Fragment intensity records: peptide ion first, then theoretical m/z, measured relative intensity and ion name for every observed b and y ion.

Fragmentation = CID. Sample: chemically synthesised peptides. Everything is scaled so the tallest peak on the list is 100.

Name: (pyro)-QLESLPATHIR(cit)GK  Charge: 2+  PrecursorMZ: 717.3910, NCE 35
204.134	3	y2
225.123	4	b2
354.166	8	b3
361.219	4	y3
441.198	28	b4
474.303	3	y4
497.296	4	y9 2+
537.285	8	b10 2+
540.812	8	y10 2+
554.282	4	b5
605.333	3	y11 2+
611.362	8	y5
651.335	2	b6
661.875	1	y12 2+
712.410	1	y6
783.447	3	y7
823.420	1	b8
880.500	100	y8
960.479	4	b9
993.584	3	y9
1073.563	6	b10
1080.616	1	y10
1230.648	5	b11
1287.669	1	b12

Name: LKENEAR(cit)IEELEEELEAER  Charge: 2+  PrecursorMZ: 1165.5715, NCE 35
371.229	2	b3
375.199	9	y3
485.272	1	b4
504.241	11	y4
614.314	9	b5
617.325	20	y5
663.849	1	b11 2+
685.352	10	b6
746.368	20	y6
792.891	1	b13 2+
842.437	6	b7
857.413	2	b14 2+
875.411	35	y7
913.955	5	b15 2+
923.439	4	y15 2+
955.521	7	b8
1004.453	43	y8
1013.994	2	b17 2+
1044.982	3	y17 2+
1078.516	2	b18 2+
1084.563	15	b9
1109.030	7	y18 2+
1117.537	47	y9
1213.606	5	b10
1246.580	39	y10
1326.690	8	b11
1375.622	83	y11
1455.733	9	b12
1488.706	100	y12
1584.775	5	b13
1645.792	8	y13
1713.818	3	b14
1716.829	11	y14
1826.902	1	b15
1845.871	3	y15
1955.944	3	b16
1959.914	5	y16

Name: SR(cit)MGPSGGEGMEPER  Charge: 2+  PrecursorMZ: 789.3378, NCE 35
245.124	9	b2
304.162	2	y2
376.165	24	b3
401.214	92	y3
433.186	6	b4
530.239	45	b5
573.248	12	y11 2+
589.234	2	b12 2+
601.759	38	y12 2+
617.271	6	b6
661.297	7	y5
667.279	100	y13 2+
674.293	6	b7
702.282	2	b14 2+
718.319	45	y6
731.314	6	b8
847.361	9	y7
860.357	12	b9
904.383	26	y8
917.378	3	b10
961.404	47	y9
1048.419	26	b11
1145.489	60	y11
1177.461	63	b12
1202.511	89	y12
1274.514	1	b13
1333.551	86	y13
1403.557	8	b14

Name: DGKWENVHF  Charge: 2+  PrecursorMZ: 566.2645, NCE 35
301.151	5	b3
303.145	26	y2
402.214	5	y3
480.240	22	y7 2+
483.725	68	b8 2+
487.230	19	b4
508.751	100	y8 2+
516.257	19	y4
616.273	13	b5
645.299	22	y5
730.315	4	b6
829.384	35	b7
831.378	70	y6
966.443	5	b8

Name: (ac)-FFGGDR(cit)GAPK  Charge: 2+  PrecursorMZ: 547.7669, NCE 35
244.166	68	y2
315.203	12	y3
337.155	18	b2
372.224	9	y4
379.693	1	y8 2+
394.176	15	b3
426.188	1	b8 2+
451.198	6	b4
453.227	100	y9 2+
474.714	3	b9 2+
529.309	36	y5
566.225	4	b5
644.336	6	y6
701.358	18	y7
723.310	3	b6
758.379	36	y8
780.331	14	b7
851.368	92	b8
905.448	3	y9
948.421	2	b9

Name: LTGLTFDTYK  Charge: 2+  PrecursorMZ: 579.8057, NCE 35
215.139	26	b2
272.160	10	b3
337.163	3	y5 2+
385.245	15	b4
411.224	9	y3
444.229	5	y7 2+
486.292	9	b5
523.264	32	y9 2+
526.251	14	y4
633.361	4	b6
673.319	32	y5
748.388	5	b7
774.367	65	y6
849.435	2	b8
887.451	8	y7
944.472	100	y8
1012.499	6	b9
1045.520	13	y9

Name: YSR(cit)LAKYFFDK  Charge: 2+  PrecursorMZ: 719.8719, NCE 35
251.103	6	b2
262.140	13	y2
296.658	1	b5 2+
408.188	12	b3
409.208	13	y3
459.740	1	y7 2+
516.282	4	y8 2+
521.272	10	b4
556.277	23	y4
589.306	7	b9 2+
592.309	6	b5
594.824	30	y9 2+
638.340	25	y10 2+
646.819	9	b10 2+
847.435	16	y6
883.467	5	b7
918.472	51	y7
1030.536	10	b8
1031.556	100	y8
1177.604	9	b9
1188.641	3	y9
1292.631	24	b10

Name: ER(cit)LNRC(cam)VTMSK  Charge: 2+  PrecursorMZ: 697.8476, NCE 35
234.145	29	y2
287.135	3	b2
335.685	2	b5 2+
365.185	38	y3
400.219	5	b3
415.701	1	b6 2+
441.220	3	y7 2+
465.235	3	b7 2+
466.233	71	y4
498.242	11	y8 2+
514.262	3	b4
515.759	11	b8 2+
554.784	68	y9 2+
565.301	16	y5
581.279	6	b9 2+
624.795	26	b10 2+
633.326	74	y10 2+
670.363	27	b5
725.332	15	y6
830.394	6	b6
881.433	12	y7
929.462	79	b7
995.476	31	y8
1030.510	50	b8
1108.560	42	y9
1161.550	100	b9
1248.582	49	b10
1265.645	1	y10

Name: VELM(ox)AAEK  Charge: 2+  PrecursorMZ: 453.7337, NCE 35
147.113	1	y1
229.118	37	b2
276.155	2	y2
339.678	6	y6 2+
342.202	4	b3
347.193	3	y3
404.199	3	y7 2+
418.230	6	y4
489.238	2	b4
560.275	2	b5
565.265	13	y5
631.312	2	b6
678.349	100	y6
760.355	4	b7
807.392	10	y7

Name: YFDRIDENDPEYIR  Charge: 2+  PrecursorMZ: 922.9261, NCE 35
451.266	6	y3
582.267	1	b4
677.362	98	y5
710.347	8	y11 2+
810.378	14	b6
906.432	3	y7
939.421	3	b7
1035.474	9	y8
1053.464	1	b8
1150.501	3	y9
1168.491	100	b9
1263.585	1	y10
1394.586	4	b11
1557.649	1	b12
1670.733	2	b13

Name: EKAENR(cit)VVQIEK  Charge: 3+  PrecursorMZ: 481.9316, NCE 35
147.113	3	y1
258.145	1	b2
259.153	2	y4 2+
276.155	4	y2
308.687	22	y5 2+
358.221	15	y6 2+
365.180	9	b6 2+
389.239	10	y3
414.714	16	b7 2+
436.764	4	y7 2+
458.225	4	b4
464.248	15	b8 2+
493.785	5	y8 2+
517.298	23	y4
528.278	2	b9 2+
572.267	2	b5
584.820	2	b10 2+
593.825	4	y10 2+
616.366	100	y5
649.341	7	b11 2+
657.872	1	y11 2+
715.435	40	y6
729.353	3	b6
828.421	2	b7